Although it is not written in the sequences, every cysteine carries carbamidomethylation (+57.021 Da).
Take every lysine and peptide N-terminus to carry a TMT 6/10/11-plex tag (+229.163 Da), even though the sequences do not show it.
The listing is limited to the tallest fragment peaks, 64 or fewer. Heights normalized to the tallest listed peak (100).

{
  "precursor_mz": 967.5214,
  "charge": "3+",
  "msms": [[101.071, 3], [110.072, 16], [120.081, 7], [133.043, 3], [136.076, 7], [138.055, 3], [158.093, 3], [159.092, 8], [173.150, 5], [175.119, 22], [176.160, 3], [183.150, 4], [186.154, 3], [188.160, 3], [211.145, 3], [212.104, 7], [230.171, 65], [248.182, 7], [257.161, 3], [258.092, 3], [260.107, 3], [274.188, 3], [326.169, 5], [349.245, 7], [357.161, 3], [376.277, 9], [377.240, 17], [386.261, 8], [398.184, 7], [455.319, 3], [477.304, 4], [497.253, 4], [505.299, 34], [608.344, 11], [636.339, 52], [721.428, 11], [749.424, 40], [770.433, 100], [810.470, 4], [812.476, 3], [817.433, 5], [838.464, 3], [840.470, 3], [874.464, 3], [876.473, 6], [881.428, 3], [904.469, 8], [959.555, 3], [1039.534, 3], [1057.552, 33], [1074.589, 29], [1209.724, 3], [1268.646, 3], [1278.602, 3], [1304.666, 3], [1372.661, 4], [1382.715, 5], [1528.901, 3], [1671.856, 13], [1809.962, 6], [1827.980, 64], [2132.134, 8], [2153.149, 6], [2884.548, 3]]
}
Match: FQMIPLDPKGTSQNDPNWVVR
Assignment confidence: 99%
Formula: C125[13C]8H208N32[15N]2O36S
Error: +0.1 ppm
Backbone bonds with an ion: 10 of 20
Protein's organism: Homo sapiens
Neutral mass: 2899.542 Da
Stretches of unproven order: P5-L6, P8-K9, G10-D15, P16-V19
Peak annotations: 175.12 = y1+ | 274.19 = y2+ | 770.43 = y6+ | 1372.66 = y12+ | 377.24 = b1+ | 505.30 = b2+ | 636.34 = b3+ | 749.42 = b4+ | 959.56 = b6+ | 1074.59 = b7+ | 1528.90 = b9+ | 158.09 = y1-NH3+ | 257.16 = y2-NH3+ | 1809.96 = y14-NH3+ | 349.25 = a1+ | 477.30 = a2+ | 608.34 = a3+ | 721.43 = a4+ | 183.15 = int IP-CO | 211.15 = int IP | 212.10 = int PN | 260.11 = int QM | 398.18 = int PNW | 455.32 = int PK | 497.25 = int PNWV | 101.07 = imm. Q | 120.08 = imm. F | 159.09 = imm. W | 230.17 = intact tag

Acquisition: Biological source: Homo sapiens. Sample details: strain: iPSC line with NKX2-1 GFP and SFTPC tdTomato reporters; material: iPSC-derived alveolar epithelial type 2 cells; genotype: doxycycline-inducible KRAS G12D in AAVS1; extract: whole proteome; tmt mix: doxycycline vs vehicle. The proteins underwent trypsin digestion. Mass spectrometer used: Q Exactive HF-X. Charge deconvolution was applied to those fragments whose charge was readable.